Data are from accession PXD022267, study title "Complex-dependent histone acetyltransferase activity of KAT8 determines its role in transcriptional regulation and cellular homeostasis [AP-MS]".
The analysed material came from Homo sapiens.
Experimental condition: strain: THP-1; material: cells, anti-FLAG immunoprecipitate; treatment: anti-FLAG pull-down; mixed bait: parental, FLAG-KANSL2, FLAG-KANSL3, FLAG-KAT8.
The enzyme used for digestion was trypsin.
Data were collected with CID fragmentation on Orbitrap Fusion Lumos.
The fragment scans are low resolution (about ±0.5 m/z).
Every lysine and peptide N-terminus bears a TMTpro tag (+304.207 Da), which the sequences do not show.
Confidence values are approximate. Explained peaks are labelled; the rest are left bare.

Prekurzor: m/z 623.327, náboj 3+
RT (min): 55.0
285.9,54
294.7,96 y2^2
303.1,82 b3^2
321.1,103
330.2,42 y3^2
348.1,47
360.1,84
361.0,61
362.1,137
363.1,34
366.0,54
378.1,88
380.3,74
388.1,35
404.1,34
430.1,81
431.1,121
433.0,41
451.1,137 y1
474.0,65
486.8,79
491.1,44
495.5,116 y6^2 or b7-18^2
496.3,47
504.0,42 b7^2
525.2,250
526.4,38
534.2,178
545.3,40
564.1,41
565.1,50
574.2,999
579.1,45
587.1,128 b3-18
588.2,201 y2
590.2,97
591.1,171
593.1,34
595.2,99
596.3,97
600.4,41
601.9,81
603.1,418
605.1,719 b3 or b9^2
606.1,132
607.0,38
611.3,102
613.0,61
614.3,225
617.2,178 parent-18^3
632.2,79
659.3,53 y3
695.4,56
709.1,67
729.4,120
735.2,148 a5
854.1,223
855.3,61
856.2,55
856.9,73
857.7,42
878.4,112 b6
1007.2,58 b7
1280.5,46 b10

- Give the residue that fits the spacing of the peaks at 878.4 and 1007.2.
  For a gap of 128.8, the match is glutamate (E), with residue mass 129.0.

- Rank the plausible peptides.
  QGDSADETTAHK
Certainty: very strong, 99%
Lower-ranked matches: none found